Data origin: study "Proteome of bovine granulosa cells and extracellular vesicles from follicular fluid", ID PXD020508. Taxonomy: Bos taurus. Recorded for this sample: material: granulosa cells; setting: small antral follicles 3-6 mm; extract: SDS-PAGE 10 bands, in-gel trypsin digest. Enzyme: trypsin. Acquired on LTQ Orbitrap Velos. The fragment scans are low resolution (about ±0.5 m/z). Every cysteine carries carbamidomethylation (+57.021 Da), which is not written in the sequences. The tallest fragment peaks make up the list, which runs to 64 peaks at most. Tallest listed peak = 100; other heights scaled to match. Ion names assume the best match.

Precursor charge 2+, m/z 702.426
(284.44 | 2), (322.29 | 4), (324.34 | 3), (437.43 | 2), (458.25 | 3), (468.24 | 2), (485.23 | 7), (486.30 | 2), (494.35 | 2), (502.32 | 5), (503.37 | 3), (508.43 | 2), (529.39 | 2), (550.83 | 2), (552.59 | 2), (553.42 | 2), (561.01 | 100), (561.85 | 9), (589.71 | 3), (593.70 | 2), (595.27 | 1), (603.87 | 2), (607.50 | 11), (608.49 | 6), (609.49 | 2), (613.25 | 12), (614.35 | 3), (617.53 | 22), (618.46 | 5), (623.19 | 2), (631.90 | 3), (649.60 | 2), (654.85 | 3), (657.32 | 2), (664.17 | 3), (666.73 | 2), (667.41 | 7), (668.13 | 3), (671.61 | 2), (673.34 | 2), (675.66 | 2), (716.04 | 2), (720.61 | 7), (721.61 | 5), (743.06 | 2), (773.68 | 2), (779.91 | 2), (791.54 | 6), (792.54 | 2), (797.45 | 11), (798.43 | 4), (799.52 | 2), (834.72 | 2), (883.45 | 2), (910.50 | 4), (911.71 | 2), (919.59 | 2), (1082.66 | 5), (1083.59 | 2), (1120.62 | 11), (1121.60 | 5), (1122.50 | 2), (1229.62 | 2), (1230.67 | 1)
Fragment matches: y(2) = 322.29, y(3) = 485.23, y(4) = 613.25, y(6) = 797.45, y(7) = 910.50, y(9) = 1120.62, y(9)^2 = 561.01, y(10)^2 = 617.53, b(5) = 494.35, b(6) = 607.50, b(7) = 720.61, b(8) = 791.54, b(9) = 919.59, b(10) = 1082.66, b(11) = 1229.62, y(5)-NH3 = 667.41, y(3) 13C = 486.30, y(4) 13C = 614.35, b(8) 13C = 792.54, y(6) 13C = 798.43, b(10) 13C = 1083.59, y(9) 13C = 1121.60, b(11) 13C = 1230.67
Best match: GLLPLLLAQYFR (confident, 99%)
Modified residues: none | Elemental formula: C69H110N16O15 | Monoisotopic mass: 1402.8337 Da | Matched intensity: 68% | Bond coverage: 9 of 11 | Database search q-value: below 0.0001 | From protein: carbonic anhydrase (CA14, A0AAA9SVP0) | Position in protein: 200-211 | Precursor neutral mass: 1402.837 Da | Order not fixed by the main ion series: G1-L2, P4-L5